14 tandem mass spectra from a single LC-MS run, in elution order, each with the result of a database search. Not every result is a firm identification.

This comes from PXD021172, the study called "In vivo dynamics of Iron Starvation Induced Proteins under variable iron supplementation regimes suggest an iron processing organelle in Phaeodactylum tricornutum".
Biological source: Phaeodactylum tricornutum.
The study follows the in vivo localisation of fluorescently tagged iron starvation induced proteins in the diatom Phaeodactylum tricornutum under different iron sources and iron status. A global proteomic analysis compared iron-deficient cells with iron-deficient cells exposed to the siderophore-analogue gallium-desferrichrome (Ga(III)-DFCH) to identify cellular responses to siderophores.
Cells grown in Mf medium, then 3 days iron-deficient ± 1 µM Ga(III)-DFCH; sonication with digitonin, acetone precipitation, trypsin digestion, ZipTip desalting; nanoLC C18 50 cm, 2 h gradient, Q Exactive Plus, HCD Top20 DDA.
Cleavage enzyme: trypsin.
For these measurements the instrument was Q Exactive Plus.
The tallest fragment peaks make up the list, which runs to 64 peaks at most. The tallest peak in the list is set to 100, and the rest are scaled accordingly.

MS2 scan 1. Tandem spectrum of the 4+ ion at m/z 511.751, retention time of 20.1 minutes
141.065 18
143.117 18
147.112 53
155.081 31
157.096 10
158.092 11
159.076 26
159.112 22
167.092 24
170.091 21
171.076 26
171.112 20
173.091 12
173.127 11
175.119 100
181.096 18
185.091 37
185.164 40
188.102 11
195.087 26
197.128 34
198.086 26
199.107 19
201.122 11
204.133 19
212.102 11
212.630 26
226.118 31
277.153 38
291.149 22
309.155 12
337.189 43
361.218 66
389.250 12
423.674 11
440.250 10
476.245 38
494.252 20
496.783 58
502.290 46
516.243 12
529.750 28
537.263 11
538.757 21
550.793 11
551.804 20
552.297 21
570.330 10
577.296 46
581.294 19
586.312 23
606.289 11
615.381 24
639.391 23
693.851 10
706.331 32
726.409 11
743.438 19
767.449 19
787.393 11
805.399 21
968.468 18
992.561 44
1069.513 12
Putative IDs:
1. LVGHTSQN(+0.98)HTYVETDSVR (weak, 50%)
2. LVGHTSQ(+0.98)NHTYVETDSVR (very weak, 25%)
Localization is not certain.
Neutral mass: 2042.975 Da
Peaks accounted for (best match):
  158.092 y1-NH3
  175.119 y1
  185.164 a2
  361.218 y3
  476.245 y4
  529.750 b10-H2O 2+
  538.757 b10 2+
  577.296 y5
  706.331 y6
  787.393 y7-H2O
  805.399 y7
  968.468 y8
  1069.513 y9

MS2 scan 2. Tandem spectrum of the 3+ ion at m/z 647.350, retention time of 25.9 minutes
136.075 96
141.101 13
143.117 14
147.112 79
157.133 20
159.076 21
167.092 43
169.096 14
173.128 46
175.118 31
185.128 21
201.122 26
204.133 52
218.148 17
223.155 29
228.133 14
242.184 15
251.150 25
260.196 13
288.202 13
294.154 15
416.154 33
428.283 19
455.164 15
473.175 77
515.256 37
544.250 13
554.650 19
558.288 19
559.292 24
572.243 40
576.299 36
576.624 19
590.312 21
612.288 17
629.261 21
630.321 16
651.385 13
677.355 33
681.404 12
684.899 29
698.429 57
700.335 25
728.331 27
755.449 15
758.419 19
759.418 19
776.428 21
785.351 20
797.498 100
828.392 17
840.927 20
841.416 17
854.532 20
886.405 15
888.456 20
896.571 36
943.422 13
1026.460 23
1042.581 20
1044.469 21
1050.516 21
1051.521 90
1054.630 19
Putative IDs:
1. YDH(+57.02)VGVGTGTVVNRPAIK (very weak, 35%)
2. (+57.02)-YDHVGVGTGTVVNRPAIK (very weak, 20%)
3. YD(+57.02)HVGVGTGTVVNRPAIK (very weak, 15%)
Localization is not certain.
Neutral mass: 1939.028 Da
Peaks accounted for (best match):
  136.075 Imm-Y
  141.101 PA-CO internal
  147.112 y1
  157.133 AI-CO internal
  159.076 GT internal
  169.096 PA internal
  173.128 TV-CO internal
  185.128 AI internal
  201.122 TV internal
  242.184 y2-H2O
  260.196 y2
  294.154 H(+57.02)V internal
  428.283 y4
  455.164 b3-H2O
  473.175 b3
  544.250 a4
  554.650 y16 3+
  572.243 b4
  629.261 b5
  681.404 y6-NH3
  684.899 y14 2+
  698.429 y6
  700.335 a6
  728.331 b6
  785.351 b7
  797.498 y7
  840.927 b16 2+
  886.405 b8
  888.456 b17-H2O 2+
  896.571 y8
  943.422 b9
  1026.460 b10-H2O
  1044.469 b10
  1054.630 y10

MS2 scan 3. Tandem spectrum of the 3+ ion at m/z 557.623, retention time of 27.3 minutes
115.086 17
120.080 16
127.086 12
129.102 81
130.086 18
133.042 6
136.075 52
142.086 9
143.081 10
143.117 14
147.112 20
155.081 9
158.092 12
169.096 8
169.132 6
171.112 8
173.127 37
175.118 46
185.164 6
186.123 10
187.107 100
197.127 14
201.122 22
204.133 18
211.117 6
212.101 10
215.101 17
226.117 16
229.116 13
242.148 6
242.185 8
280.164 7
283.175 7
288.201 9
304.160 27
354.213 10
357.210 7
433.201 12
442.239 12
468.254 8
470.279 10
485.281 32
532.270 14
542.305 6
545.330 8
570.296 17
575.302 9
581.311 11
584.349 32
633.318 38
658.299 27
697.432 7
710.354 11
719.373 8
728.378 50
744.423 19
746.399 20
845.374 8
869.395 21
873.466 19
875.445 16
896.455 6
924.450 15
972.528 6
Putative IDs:
1. DVARQPQELTVEER at M+1 (very strong, 99%)
Neutral mass: 1669.847 Da (M+1 peak)
Peaks accounted for:
  158.092 y1-NH3
  175.118 y1
  187.107 a2
  215.101 b2
  304.160 y2
  433.201 y3
  442.239 b4
  532.270 y4
  542.305 a5
  570.296 b5
  633.318 y5
  719.373 y12-H2O 2+
  728.378 y12 2+
  746.399 y6
  875.445 y7
  896.455 a8
  924.450 b8

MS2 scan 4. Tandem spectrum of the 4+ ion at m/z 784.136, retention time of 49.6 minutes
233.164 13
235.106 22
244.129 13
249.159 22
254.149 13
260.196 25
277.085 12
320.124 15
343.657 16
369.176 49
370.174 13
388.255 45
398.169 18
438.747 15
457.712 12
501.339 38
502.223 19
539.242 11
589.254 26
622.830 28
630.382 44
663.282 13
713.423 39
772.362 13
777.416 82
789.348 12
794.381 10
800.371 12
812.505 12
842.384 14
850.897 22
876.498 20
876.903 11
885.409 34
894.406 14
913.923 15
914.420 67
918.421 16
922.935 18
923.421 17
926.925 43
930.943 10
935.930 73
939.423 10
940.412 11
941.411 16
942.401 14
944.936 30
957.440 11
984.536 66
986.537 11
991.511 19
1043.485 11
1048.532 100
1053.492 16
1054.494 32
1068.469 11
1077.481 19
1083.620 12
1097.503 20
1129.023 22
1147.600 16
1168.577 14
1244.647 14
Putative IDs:
1. NSGKDSPVEYINTHGTSTPVGDVM(+15.99)ELGAIK at M+1 (very strong, 99%)
Neutral mass: 3132.515 Da (M+1 peak)
Peaks accounted for:
  244.129 KD internal
  254.149 PVG internal
  260.196 y2
  277.085 M(+15.99)E internal
  343.657 b7 2+
  369.176 PVGD internal
  370.174 b4-NH3
  388.255 y4
  438.747 y8 2+
  457.712 b9 2+
  501.339 y5
  502.223 b5
  539.242 b10 2+
  589.254 b6
  622.830 y12 2+
  630.382 y6
  777.416 y7
  800.371 b15 2+
  842.384 b16-NH3 2+
  850.897 b16 2+
  885.409 b17-H2O 2+
  894.406 b17 2+
  914.420 b9
  935.930 b18-H2O 2+
  944.936 b18 2+
  984.536 y10-CH4SO
  991.511 y9
  1048.532 y10
  1077.481 b10
  1129.023 b22 2+
  1147.600 y11
  1244.647 y12

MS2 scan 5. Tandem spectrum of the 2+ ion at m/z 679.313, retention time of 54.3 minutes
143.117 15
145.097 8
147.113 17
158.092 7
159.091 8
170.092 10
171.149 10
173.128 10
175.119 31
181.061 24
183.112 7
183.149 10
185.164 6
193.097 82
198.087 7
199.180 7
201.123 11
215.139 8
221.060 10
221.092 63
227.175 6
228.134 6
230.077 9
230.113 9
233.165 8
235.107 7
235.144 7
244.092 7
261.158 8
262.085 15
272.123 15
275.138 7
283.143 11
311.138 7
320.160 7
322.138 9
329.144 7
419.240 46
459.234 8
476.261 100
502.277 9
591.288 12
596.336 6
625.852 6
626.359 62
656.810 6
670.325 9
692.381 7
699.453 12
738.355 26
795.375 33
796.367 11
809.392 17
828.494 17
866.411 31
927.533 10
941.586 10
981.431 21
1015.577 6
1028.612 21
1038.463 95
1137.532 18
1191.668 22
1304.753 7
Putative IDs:
1. GYVGDAGFD(+57.02)PFR (weak, 60%)
Neutral mass: 1356.611 Da
Peaks accounted for:
  158.092 y1-NH3
  175.119 y1
  193.097 a2
  221.092 b2
  244.092 GDA internal
  272.123 VGD internal
  320.160 b3
  419.240 y3
  591.288 y4
  738.355 y5
  795.375 y6
  866.411 y7
  1038.463 y9
  1137.532 y10

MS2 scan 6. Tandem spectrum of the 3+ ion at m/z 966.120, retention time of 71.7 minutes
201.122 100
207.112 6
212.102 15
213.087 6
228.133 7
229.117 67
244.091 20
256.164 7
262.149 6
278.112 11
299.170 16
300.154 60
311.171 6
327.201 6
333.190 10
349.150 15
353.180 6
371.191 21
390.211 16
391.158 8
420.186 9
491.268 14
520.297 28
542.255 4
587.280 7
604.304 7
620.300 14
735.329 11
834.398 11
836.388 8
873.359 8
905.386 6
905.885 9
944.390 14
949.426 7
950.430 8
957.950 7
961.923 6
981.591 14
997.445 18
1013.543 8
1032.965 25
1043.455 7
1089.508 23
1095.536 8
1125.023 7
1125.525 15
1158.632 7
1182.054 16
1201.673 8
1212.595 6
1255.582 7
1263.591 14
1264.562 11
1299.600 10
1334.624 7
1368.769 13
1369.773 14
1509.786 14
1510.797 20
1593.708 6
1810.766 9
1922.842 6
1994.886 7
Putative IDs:
1. DIAAYNALAALTDEEK(+14.02)DEDVDETGWK (very weak, 25%)
2. DIAAYNALAALTDEEKD(+14.02)EDVDETGWK (very weak, 20%)
3. DIAAYNALAALTDE(+14.02)EKDEDVDETGWK (very weak, 10%)
4. DIAAYNALAALTDEE(+14.02)KDEDVDETGWK (very weak, 10%)
Localization is not certain.
Neutral mass: 2895.338 Da
Peaks accounted for (best match):
  201.122 a2
  229.117 b2
  256.164 IAA internal
  278.112 YN internal
  299.170 NAL internal
  300.154 b3
  327.201 ALAA internal
  333.190 y2
  349.150 AYN internal
  353.180 b4-H2O
  371.191 b4
  390.211 y3
  420.186 AAYN internal
  491.268 y4
  620.300 y5
  735.329 y6
  834.398 y7
  905.386 y15 2+
  905.885 y15 2+ isotope
  949.426 y8
  950.430 y8 isotope
  961.923 y16 2+
  997.445 y17 2+
  1032.965 y18 2+
  1089.508 y19 2+
  1125.023 y20 2+
  1125.525 y20 2+ isotope
  1182.054 y21 2+
  1263.591 y22 2+
  1334.624 y24 2+
  1593.708 y13
  1922.842 y16

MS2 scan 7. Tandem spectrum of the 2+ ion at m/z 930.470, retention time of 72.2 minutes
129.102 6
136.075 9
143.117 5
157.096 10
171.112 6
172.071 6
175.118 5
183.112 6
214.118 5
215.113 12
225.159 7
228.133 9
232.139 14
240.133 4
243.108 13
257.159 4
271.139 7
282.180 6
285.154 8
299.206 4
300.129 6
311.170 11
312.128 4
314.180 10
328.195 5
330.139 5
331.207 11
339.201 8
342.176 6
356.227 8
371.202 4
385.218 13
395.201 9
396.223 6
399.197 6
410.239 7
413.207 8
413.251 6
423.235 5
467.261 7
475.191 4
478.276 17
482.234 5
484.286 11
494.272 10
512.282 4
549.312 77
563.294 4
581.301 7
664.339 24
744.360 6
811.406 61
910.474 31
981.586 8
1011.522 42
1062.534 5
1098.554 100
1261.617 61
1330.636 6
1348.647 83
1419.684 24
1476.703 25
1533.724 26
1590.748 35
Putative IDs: unassigned
Neutral mass: 1858.925 Da

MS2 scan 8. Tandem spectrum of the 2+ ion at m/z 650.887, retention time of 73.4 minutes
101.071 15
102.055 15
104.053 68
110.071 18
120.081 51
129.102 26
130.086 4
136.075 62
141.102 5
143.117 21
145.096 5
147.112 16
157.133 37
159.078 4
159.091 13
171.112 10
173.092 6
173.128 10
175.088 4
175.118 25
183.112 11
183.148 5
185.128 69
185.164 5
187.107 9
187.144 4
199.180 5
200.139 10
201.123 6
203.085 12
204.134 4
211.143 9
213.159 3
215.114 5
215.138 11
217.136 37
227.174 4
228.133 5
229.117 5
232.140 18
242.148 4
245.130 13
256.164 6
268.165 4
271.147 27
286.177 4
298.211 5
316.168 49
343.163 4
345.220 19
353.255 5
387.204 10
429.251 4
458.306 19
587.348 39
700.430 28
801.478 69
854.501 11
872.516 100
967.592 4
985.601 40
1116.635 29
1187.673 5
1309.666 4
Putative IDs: unassigned
Neutral mass: 1299.759 Da

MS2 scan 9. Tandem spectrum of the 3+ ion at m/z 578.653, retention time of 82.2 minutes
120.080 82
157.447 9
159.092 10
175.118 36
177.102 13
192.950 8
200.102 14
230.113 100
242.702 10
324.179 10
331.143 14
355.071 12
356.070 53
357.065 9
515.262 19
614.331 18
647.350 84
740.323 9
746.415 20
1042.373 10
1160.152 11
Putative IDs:
1. (+57.02)-AAMLAVAGFVVPEFVR (very weak, 35%)
Neutral mass: 1732.937 Da
Peaks accounted for:
  120.080 Imm-F
  175.118 y1
  200.102 b2
  324.179 y5 2+
  331.143 b3
  515.262 b5
  614.331 b6
  647.350 y5
  746.415 y6

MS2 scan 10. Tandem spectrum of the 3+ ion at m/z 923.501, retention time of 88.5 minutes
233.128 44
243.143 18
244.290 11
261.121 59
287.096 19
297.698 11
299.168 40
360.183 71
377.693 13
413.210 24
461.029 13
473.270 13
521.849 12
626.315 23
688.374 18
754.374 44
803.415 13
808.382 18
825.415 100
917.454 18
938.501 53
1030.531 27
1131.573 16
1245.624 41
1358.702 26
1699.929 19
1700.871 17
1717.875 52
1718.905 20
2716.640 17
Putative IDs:
1. (+57.02)-LQVNNQALIPYVLNTLNDEDLALK (moderate, 70%)
Neutral mass: 2767.481 Da
Peaks accounted for:
  233.128 PY-CO internal
  261.121 PY internal
  299.168 b2
  473.270 IPYV internal
  626.315 b5
  688.374 y6
  754.374 b6
  803.415 y7
  808.382 b7-NH3
  825.415 b7
  917.454 y8
  938.501 b8
  1030.531 y9
  1131.573 y10
  1245.624 y11
  1358.702 y12
  1700.871 y15-NH3
  1717.875 y15

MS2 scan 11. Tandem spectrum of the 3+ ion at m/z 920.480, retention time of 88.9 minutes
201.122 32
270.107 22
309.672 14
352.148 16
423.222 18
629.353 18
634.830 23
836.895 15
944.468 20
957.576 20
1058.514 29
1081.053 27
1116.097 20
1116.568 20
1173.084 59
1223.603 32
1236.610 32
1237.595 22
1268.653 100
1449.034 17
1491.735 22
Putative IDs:
1. LSLTNAEDVASLLAAPLNDEAAAIAQR + a sodium ion in place of a proton (+21.982 Da) (site open) (weak, 40%)
Neutral mass: 2758.418 Da
Peaks accounted for:
  201.122 b2
  634.830 y12 2+
  944.468 y9
  1058.514 y10
  1173.084 y23 2+
  1223.603 y24 2+
  1236.610 b12
  1268.653 y12

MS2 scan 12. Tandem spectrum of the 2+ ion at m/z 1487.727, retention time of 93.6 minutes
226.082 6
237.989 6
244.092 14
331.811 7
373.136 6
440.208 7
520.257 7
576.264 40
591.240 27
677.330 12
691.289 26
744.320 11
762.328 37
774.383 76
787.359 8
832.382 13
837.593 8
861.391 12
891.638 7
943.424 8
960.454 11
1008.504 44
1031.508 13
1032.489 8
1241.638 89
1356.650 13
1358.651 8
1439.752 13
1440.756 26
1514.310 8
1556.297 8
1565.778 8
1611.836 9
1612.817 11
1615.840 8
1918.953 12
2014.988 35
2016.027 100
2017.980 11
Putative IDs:
1. AFENELGAQPPLGFFDPLGLVADGDQEK (strong, 90%)
Neutral mass: 2973.439 Da
Peaks accounted for:
  226.082 EN-H2O internal
  244.092 EN internal
  373.136 ENE internal
  576.264 y5
  591.240 b5
  677.330 PLGFFD internal
  691.289 y6
  744.320 b7-NH3
  762.328 y7
  832.382 b8
  861.391 y8
  943.424 b9-NH3
  960.454 b9
  1031.508 y10
  1241.638 y12
  1356.650 y13
  2014.988 y19

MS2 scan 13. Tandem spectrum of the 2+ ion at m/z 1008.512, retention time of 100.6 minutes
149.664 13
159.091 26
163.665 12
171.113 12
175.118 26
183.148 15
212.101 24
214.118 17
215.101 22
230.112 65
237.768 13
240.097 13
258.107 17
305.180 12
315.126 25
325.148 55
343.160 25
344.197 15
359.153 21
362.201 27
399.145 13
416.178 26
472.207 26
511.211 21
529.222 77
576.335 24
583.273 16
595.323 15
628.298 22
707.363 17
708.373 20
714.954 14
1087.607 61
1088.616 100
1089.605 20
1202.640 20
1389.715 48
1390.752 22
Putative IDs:
1. (+42.01)-ATQEGVWDPLGLMTLGTGK (strong, 90%)
Neutral mass: 2015.009 Da
Peaks accounted for:
  159.091 Imm-W
  171.113 LG internal
  212.101 TQ-H2O internal
  215.101 b2
  230.112 TQ internal
  240.097 QE-H2O internal
  258.107 QE internal
  305.180 y3
  315.126 QEG internal
  325.148 b3-H2O
  343.160 b3
  344.197 y4-H2O
  359.153 TQE internal
  362.201 y4
  416.178 TQEG internal
  472.207 b4
  511.211 b5-H2O
  529.222 b5
  576.335 y6
  628.298 b6
  707.363 y7
  1087.607 y11
  1202.640 y12

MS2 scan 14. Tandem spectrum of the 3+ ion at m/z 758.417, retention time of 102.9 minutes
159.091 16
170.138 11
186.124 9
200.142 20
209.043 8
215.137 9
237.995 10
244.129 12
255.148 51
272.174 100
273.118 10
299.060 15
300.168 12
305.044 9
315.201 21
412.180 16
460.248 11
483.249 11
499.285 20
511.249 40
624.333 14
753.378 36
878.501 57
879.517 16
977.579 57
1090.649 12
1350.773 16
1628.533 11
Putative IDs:
1. WLPAGDAVLEMIVLH(+15.99)LPSPAK (weak, 40%)
Neutral mass: 2272.229 Da
Peaks accounted for:
  159.091 Imm-W
  272.174 a2
  300.168 b2
  315.201 y3
  412.180 PAGDA internal
  499.285 y5
  511.249 PAGDAV internal
  878.501 y8
  977.579 y9
  1090.649 y10